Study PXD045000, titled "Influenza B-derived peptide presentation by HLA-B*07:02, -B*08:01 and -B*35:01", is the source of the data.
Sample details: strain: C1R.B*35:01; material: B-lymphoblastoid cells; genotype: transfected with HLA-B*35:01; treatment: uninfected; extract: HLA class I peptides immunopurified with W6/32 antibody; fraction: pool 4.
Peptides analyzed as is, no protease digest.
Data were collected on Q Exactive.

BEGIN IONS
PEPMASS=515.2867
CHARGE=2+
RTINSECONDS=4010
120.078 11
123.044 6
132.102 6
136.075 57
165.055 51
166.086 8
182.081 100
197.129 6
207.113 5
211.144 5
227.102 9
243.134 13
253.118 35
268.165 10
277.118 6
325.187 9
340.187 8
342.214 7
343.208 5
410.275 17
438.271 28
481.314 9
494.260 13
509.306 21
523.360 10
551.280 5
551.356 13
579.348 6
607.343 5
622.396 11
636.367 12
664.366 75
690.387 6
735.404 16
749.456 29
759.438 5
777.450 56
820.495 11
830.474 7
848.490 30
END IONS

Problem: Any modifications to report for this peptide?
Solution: No reportable modification.

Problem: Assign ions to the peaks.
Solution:
mz,ion
182.081,y(1)
253.118,y(2)
690.387,y(7)
211.144,b(2)
340.187,b(3)
494.260,b(5)
607.343,b(6)
664.366,b(7)
777.450,b(8)
848.490,b(9)
759.438,b(8)-H2O
830.474,b(9)-H2O
579.348,a(6)
636.367,a(7)
749.456,a(8)
820.495,a(9)
227.102,internal-PE
268.165,internal-PGL
325.187,internal-PGLG
438.271,internal-PGLGL
509.306,internal-PGLGLA
551.280,internal-PEPGLG
136.075,immonium Y

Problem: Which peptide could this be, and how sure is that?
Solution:
- LPEPGLGLAY	99%

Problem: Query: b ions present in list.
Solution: b2, b3, b5, b6, b7, b8 and b9.

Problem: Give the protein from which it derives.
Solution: Activating molecule in BECN1-regulated autophagy protein 1 (AMBRA1, Q9C0C7), residues 1017 to 1026.

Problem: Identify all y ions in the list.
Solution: y1, y2 and y7.